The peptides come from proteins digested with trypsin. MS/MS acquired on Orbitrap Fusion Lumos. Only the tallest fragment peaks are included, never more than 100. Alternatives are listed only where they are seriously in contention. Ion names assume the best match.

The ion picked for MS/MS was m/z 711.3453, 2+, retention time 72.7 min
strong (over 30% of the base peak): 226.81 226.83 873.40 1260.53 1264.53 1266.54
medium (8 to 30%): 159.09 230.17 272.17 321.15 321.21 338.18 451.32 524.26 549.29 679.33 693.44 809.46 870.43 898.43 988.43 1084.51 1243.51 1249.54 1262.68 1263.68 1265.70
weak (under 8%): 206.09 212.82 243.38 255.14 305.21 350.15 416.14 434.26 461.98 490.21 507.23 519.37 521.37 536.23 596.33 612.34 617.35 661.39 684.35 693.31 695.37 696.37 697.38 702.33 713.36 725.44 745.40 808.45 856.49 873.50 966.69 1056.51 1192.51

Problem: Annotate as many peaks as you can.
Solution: 338.18 y_2; 524.26 y_3; 873.40 y_5; 988.43 y_6; 434.26 b_1; 549.29 b_2; 898.43 b_4; 1084.51 b_5; 321.15 y_2-17; 507.23 y_3-17; 693.31 y_4-17; 684.35 a_3; 870.43 a_4; 1056.51 a_5; 702.33 precursor-18(2+); 536.23 YWW internal; 159.09 imm(W); 305.21 cleaved tag

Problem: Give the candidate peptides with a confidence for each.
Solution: (+304.21)-EDYWWYR
How sure: probable
Next best: n/a

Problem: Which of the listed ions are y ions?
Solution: y2, y3, y5 and y6.